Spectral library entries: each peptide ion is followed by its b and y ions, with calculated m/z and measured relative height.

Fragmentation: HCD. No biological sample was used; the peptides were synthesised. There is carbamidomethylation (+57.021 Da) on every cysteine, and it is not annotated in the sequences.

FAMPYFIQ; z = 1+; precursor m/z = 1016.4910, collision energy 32
147.0764	100	y(1)+
219.1128	78	b(2)+
260.1605	63	y(2)+
350.1533	22	b(3)+
407.2289	36	y(3)+
447.2061	16	b(4)+
570.2922	11	y(4)+
610.2694	27	b(5)+
667.3450	93	y(5)+
757.3378	23	b(6)+
798.3855	15	y(6)+
870.4219	5	b(7)+

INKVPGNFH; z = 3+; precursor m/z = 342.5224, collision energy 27
156.0768	48	y(1)+
228.1343	3	b(2)+
286.1348	14	y(5)++
303.1452	10	y(2)+
356.2292	2	b(3)+
399.7165	2	y(7)++
417.1881	7	y(3)+
435.7452	10	b(8)++
455.2976	5	b(4)+
456.7379	7	y(8)++
474.2096	16	y(4)+
571.2623	100	y(5)+
670.3307	20	y(6)+

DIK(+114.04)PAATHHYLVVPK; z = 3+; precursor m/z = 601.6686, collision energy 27
147.1128	4	y(1)+
229.1183	4	b(2)+
244.1656	40	y(2)+
343.2340	5	y(3)+
428.2580	4	y(7)++
471.2562	31	b(3)+
496.7874	1	y(8)++
543.2780	1	b(9)++
547.3113	1	y(9)++
555.3865	2	y(5)+
582.8298	3	y(10)++
618.3484	4	y(11)++
624.8096	1	b(10)++
666.8748	100	y(12)++
681.3517	3	b(11)++
718.4498	5	y(6)+
730.8859	6	b(12)++
780.4201	5	b(13)++
787.9437	29	y(13)++
855.5087	4	y(7)+
992.5676	3	y(8)+
1093.6152	1	y(9)+
1164.6523	1	y(10)+
1332.7423	3	y(12)+

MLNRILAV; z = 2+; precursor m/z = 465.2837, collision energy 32
118.0863	51	y(1)+
189.1234	46	y(2)+
245.1318	10	b(2)+
258.1416	16	b(4)++
314.6836	8	b(5)++
371.2256	4	b(6)++
515.2759	51	b(4)+
571.3926	5	y(5)+
628.3599	54	b(5)+
685.4355	100	y(6)+
741.4440	55	b(6)+
798.5196	59	y(7)+
812.4811	45	b(7)+

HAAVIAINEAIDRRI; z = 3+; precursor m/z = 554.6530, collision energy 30
209.1033	47	b(2)+
222.6557	22	y(3)++
280.1404	8	b(3)+
372.2298	3	y(6)++
379.2088	8	b(4)+
444.3041	10	y(3)+
492.2929	4	b(5)+
563.3300	5	b(6)+
585.8331	8	y(10)++
642.3751	16	y(11)++
676.4141	2	b(7)+
691.9094	23	y(12)++
727.4279	100	y(13)++
762.9465	86	y(14)++
1218.6477	5	b(12)+

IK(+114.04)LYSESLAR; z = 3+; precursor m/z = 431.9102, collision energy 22
175.1190	8	y(1)+
180.1237	4	y(3)++
223.6397	11	y(4)++
246.1561	36	y(2)+
316.6920	3	b(4)++
331.6770	3	y(6)++
356.2292	8	b(2)+
359.2401	31	y(3)+
360.2080	4	b(5)++
446.2722	100	y(4)+
468.2453	4	b(7)++
469.3133	10	b(3)+
575.3148	26	y(5)+
632.3766	23	b(4)+
662.3468	17	y(6)+
719.4086	21	b(5)+
848.4512	15	b(6)+
935.4833	6	b(7)+

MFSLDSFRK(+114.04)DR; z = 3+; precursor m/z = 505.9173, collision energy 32
175.1190	6	y(1)+
279.1162	4	b(2)+
366.1482	1	b(3)+
461.7463	17	y(6)++
519.2598	6	y(7)++
532.2838	1	y(3)+
575.8018	8	y(8)++
619.3178	100	y(9)++
692.8521	73	y(10)++

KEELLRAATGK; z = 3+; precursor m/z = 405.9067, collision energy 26
147.1128	15	y(1)+
204.1343	6	y(2)+
258.1448	1	b(2)+
305.1819	4	y(3)+
358.7243	2	y(7)++
376.2191	2	y(4)+
385.2320	3	b(6)++
415.2664	9	y(8)++
447.2562	4	y(5)+
456.2691	3	b(8)++
479.7876	31	y(9)++
506.7929	3	b(9)++
535.3036	32	b(10)++
544.3090	100	y(10)++
603.3573	2	y(6)+
716.4413	2	y(7)+
829.5254	2	y(8)+